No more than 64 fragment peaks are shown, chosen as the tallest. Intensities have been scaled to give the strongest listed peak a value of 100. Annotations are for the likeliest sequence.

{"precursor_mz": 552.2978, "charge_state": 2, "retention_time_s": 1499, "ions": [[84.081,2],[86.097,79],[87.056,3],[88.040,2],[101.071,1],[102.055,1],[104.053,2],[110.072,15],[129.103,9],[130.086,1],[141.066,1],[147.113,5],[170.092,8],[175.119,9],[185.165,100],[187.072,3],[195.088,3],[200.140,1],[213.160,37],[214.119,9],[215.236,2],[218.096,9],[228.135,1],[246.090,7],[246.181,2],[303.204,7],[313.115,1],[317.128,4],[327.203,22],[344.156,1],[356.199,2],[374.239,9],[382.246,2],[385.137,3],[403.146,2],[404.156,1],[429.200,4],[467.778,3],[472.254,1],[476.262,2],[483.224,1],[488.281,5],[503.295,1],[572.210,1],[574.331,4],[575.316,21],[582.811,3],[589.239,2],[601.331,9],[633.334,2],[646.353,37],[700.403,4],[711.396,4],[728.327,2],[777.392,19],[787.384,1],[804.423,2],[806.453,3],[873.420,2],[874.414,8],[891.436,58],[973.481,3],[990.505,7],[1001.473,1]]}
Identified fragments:
y1: 147.113
y2: 246.181
y3: 303.204
y4: 374.239
y5: 488.281
y6: 575.316
y7: 646.353
y8: 777.392
y9: 891.436
y10: 990.505
b2: 213.160
b3: 327.203
y1-H2O: 129.103
y1-NH3: 130.086
y9-H2O: 873.420
y9-NH3: 874.414
y10-NH3: 973.481
a2: 185.165
internal VN: 214.119
internal NM-CO: 218.096
internal AGV: 228.135
internal NM: 246.090
internal NMA: 317.128
internal ASNA: 344.156
K-NH3 immonium: 84.081
L/I immonium: 86.097
N immonium: 87.056
M immonium: 104.053
Top candidate: IVNMASNAGVK
Confidence in the match: 0.99
Modifications: none; Elemental formula: C46H82N14O15S; Matched intensity: 81%; From protein: 3-oxoacyl-[acyl-carrier protein] reductase (FRAAL5306, Q0RF12); Protein's organism: Frankia alni; Precursor neutral mass: 1102.581 Da; Order not fixed by the main ion series: none

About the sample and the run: The sample derives from Frankia alni ACN14a. Conditions of this sample: strain: ACN14a. Cleavage enzyme: trypsin. Data were collected on Q Exactive.